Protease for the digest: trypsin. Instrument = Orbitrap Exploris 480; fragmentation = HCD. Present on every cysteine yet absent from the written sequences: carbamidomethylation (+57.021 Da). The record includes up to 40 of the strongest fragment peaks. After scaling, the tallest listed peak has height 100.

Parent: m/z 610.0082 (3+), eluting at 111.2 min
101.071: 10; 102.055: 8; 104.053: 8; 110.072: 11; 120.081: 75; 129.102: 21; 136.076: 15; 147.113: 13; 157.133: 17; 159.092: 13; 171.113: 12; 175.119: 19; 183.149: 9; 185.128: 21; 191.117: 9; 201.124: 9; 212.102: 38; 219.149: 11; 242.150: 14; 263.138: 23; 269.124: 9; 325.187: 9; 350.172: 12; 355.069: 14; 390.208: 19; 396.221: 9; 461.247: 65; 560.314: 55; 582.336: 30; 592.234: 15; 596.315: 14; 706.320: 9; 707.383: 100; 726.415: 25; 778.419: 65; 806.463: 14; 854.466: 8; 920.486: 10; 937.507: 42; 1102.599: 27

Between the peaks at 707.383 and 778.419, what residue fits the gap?
The distance between the peaks is 71.036, which fits the residue mass of alanine (A), 71.037.

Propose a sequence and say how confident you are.
* IAGVANSLPNIAFVASQR | 99%

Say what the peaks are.
* 175.119 = y1
* 390.208 = y3
* 461.247 = y4
* 560.314 = y5
* 707.383 = y6
* 778.419 = y7
* 1102.599 = y10
* 185.128 = b2
* 242.150 = b3
* 726.415 = b8
* 937.507 = b10
* 920.486 = b10-NH3
* 157.133 = a2
* 171.113 = int VA
* 201.124 = int SL
* 212.102 = int PN
* 325.187 = int LPN
* 396.221 = int PNIA
* 101.071 = imm Q
* 120.081 = imm F

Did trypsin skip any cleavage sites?
No.

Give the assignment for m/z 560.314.
Ion: y5. m/z: 560.314. Corresponds to the last 5 residues (VASQR), charge 1+.

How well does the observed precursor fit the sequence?
The calculated m/z equals 610.0074; accordingly, the error equals +1.4 ppm.

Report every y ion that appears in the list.
y1, y3, y4, y5, y6, y7 and y10.